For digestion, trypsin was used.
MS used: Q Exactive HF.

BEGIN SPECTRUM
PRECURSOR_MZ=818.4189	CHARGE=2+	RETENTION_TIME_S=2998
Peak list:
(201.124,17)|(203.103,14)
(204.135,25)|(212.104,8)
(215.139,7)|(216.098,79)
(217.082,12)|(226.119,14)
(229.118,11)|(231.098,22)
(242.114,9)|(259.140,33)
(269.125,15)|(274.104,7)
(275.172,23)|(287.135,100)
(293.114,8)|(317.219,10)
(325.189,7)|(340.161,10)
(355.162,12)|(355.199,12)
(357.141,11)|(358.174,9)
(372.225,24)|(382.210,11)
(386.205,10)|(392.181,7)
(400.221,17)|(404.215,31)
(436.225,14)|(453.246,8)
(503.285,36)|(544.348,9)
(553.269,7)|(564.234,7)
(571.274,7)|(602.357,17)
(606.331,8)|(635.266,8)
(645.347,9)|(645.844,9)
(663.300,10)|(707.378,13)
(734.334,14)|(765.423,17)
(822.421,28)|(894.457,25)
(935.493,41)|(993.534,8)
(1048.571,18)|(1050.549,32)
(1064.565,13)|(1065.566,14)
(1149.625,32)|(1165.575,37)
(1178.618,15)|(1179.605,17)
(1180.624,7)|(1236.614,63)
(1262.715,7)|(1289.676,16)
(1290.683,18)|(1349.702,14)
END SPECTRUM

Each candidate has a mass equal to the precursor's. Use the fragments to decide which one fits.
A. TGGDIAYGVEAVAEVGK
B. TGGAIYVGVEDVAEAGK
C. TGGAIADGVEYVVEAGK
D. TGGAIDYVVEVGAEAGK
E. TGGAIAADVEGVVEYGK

(C)
Matched b and y ions: 4 for A, 8 for B, 15 for C, 8 for D and 7 for E.

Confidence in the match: 99%
Assigned peaks: 204.135 [y2], 275.172 [y3], 404.215 [y4], 503.285 [y5], 602.357 [y6], 765.423 [y7], 894.457 [y8], 993.534 [y9], 1050.549 [y10], 1165.575 [y11], 1236.614 [y12], 1349.702 [y13], 216.098 [b3], 287.135 [b4], 400.221 [b5], 386.205 [y4-18], 269.125 [b4-18], 382.210 [b5-18], 453.246 [b6-18], 259.140 [a4], 372.225 [a5], 201.124 [internal VE-28], 229.118 [internal VE], 293.114 [internal EY], 392.181 [internal VEY]